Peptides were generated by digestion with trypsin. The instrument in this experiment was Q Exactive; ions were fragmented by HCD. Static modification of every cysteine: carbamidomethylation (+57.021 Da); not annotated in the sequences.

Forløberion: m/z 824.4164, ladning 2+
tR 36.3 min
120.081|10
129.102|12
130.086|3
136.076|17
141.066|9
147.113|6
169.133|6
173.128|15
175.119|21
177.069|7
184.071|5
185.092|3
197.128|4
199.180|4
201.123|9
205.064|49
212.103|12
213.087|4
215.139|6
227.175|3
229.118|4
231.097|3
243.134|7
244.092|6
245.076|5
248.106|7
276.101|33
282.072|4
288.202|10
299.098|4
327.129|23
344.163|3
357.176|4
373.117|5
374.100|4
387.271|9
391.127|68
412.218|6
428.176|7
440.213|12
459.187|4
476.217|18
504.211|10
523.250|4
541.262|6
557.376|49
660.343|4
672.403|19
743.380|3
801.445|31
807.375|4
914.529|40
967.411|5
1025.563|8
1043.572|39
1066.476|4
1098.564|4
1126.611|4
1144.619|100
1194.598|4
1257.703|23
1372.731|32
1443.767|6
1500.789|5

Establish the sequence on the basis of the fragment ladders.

With a charge of 2+, the precursor at m/z 824.4164 amounts to 1646.818 Da as a neutral molecule.

y series from the C-terminal end, starting value H2O + H+ (19.018):
y1 175.119: +156.101 = R
y2 288.202: +113.083 = L/I
y3 387.271: +99.069 = V
y5 557.376: +170.105 = a gap that could be A + V, or G + L/I
y6 672.403: +115.027 = D
y7 801.445: +129.042 = E
y8 914.529: +113.084 = L/I
y9 1043.572: +129.043 = E
y10 1144.619: +101.047 = T
y11 1257.703: +113.084 = L/I
y12 1372.731: +115.028 = D
y13 1443.767: +71.036 = A
y14 1500.789: +57.022 = G
The last y ion falls 147.04 short of MH+, which corresponds to M(+15.99)

The b series is read from the N-terminus and starts from a proton (1.007):
b2 205.064: +204.057 = a gap that could be G + M(+15.99)
b3 276.101: +71.037 = A
b4 391.127: +115.026 = D
b5 504.211: +113.084 = L/I

These singly charged ions give only part of the sequence: M[+15.9949]GADLTELED{170.105}VLR. L is written for L/I.

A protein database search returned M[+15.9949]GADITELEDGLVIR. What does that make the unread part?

170.105 = GL (calculated 170.106)
Its calculated mass is 1646.819 Da, and the precursor gives 1646.818.

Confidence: 99%
Fragment annotation:
- b(2)-CH4SO, 141.066
- y(1), 175.119
- a(2), 177.069
- internal IT-H2O, 197.128
- internal DI-CO, 201.123
- b(2), 205.064
- b(3)-CH4SO, 212.103
- internal TE-H2O, 213.087
- internal IT, 215.139
- internal DI, 229.118
- internal TE, 231.097
- internal EL, 243.134
- internal GAD, 244.092
- internal ED, 245.076
- a(3), 248.106
- b(3), 276.101
- y(2), 288.202
- b(4)-CH4SO, 327.129
- internal GADI, 357.176
- b(4)-H2O, 373.117
- y(3), 387.271
- b(4), 391.127
- b(5)-CH4SO, 440.213
- a(5), 476.217
- b(5), 504.211
- b(6)-CH4SO, 541.262
- y(5), 557.376
- y(6), 672.403
- y(7), 801.445
- y(8), 914.529
- y(9)-H2O, 1025.563
- y(9), 1043.572
- y(10)-H2O, 1126.611
- y(10), 1144.619
- y(11), 1257.703
- y(12), 1372.731
- y(13), 1443.767
- y(14), 1500.789